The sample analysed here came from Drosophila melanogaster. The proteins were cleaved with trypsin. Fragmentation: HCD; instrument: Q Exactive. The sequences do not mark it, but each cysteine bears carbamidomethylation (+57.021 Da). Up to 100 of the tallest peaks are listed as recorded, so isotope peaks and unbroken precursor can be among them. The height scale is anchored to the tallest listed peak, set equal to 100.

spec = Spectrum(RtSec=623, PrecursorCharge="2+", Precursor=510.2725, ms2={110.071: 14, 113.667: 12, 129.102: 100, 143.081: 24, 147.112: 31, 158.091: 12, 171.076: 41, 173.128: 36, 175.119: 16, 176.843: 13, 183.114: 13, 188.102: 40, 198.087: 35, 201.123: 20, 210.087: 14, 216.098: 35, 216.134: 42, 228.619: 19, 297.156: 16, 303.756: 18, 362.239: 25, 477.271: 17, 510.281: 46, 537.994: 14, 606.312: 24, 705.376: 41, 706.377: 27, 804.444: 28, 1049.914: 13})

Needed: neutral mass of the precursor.
Subtract 1.00728 from the m/z and multiply the result by 2: 1018.530 Da.

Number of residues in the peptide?
Residue count: 9.

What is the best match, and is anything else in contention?
1. NTVVEDSKK: 99%

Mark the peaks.
147.112	y1
362.239	y3
606.312	y5
705.376	y6
804.444	y7
216.098	b2
129.102	y1-H2O
198.087	b2-H2O
297.156	b3-H2O
188.102	a2
173.128	internal-TV-CO
183.114	internal-TV-H2O
201.123	internal-TV
216.134	internal-SK
706.377	y6 13C

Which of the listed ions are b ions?
b2.

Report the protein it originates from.
Isoform C of 14-3-3 protein zeta (14-3-3zeta, P29310-3), residues 142 to 150.